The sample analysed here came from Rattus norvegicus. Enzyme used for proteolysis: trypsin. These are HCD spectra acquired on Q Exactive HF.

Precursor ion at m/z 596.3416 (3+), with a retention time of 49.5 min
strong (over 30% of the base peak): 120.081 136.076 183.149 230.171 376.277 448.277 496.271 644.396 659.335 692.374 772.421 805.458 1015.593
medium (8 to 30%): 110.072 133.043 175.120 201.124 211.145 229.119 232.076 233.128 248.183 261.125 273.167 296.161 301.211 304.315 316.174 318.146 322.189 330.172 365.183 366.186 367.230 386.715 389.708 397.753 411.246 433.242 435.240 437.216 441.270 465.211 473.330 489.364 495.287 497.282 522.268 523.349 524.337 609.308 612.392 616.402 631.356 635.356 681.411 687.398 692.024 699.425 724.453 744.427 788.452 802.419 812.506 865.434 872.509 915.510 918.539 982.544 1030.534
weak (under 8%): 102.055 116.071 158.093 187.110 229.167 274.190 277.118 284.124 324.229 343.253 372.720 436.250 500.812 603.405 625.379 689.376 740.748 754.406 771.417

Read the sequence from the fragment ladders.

The precursor ion at m/z 596.3416 carries charge 3+, so its neutral mass is 1786.003 Da.

From the C-terminus, the y series, with water plus one proton (19.018) as its origin:
y1 175.120: +156.102 = R
y2 274.190: +99.070 = V
y3 411.246: +137.056 = H
y4 524.337: +113.091 = L/I
y5 687.398: +163.061 = Y
y6 802.419: +115.021 = D
y7 915.510: +113.091 = L/I
y8 1030.534: +115.024 = D
From: last y ion; to: whole peptide (MH+); difference: 756.48 = residues not identified by this step

b series (read from the N-terminus; start 1.007, a proton):
b1 301.211: +300.204 = A with the terminal +229.16
b2 448.277: +147.066 = F
b4 644.396: +196.119 = a gap that fits P + V (order open)
b6 872.509: +228.113 = a gap that fits D + L/I, or E + V, or M + P (order open)

Given the precursor mass, the b ion at 644.396 and the y ion at 1030.534 break bonds that are 113.09 apart: L/I

From these steps alone: (tmt)-AF[196.119 Da]LDLDYLHVR. Each L may be isoleucine.

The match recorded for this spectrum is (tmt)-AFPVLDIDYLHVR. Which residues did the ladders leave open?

- PV: calculated 196.121, observed 196.119
Total: 1785.998 Da calculated, 1786.003 Da from the precursor.

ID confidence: 0.99
Ions assigned:
* 110.072 = Imm-H
* 120.081 = Imm-F
* 136.076 = Imm-Y
* 158.093 = y1-NH3
* 175.120 = y1
* 230.171 = tag ion
* 274.190 = y2
* 301.211 = b1
* 411.246 = y3
* 441.270 = internal VLDI
* 448.277 = b2
* 524.337 = y4
* 616.402 = a4
* 644.396 = b4
* 687.398 = y5
* 802.419 = y6
* 872.509 = b6
* 915.510 = y7
* 1030.534 = y8